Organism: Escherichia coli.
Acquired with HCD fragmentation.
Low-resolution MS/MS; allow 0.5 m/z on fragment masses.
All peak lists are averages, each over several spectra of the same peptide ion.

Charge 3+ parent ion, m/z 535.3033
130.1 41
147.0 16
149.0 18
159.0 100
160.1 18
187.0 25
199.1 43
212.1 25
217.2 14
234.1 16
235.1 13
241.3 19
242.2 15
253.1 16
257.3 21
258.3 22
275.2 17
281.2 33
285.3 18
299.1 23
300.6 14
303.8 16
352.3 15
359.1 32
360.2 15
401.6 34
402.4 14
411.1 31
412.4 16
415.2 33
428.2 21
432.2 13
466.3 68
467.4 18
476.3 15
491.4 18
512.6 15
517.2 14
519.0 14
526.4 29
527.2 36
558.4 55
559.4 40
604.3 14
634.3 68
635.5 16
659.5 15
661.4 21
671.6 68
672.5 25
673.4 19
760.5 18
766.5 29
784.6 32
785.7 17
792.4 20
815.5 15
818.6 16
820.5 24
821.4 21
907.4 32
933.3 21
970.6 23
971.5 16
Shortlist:
- N(deam)HVNPAWLIGLLQK (95%)
- NHVN(deam)PAWLIGLLQK (5%)
The site of the modification is ambiguous.
Modified residues: deamidation on N1
Matched intensity: 38%
Protein: Transcription-repair-coupling factor (mfd, P30958)
Position in protein: 1093-1106
Protein's organism: Escherichia coli
Peak identities for the first candidate: 159.0 = imm(W); 253.1 = b2; 257.3 = y2-H2O; 275.2 = y2; 352.3 = b3; 411.1 = b7++; 466.3 = b4; 558.4 = y5; 634.3 = b6; 635.5 = b6 M+1; 671.6 = y6; 672.5 = y6 M+1; 784.6 = y7; 785.7 = y7 M+1; 820.5 = b7; 970.6 = y8; 971.5 = y8 M+1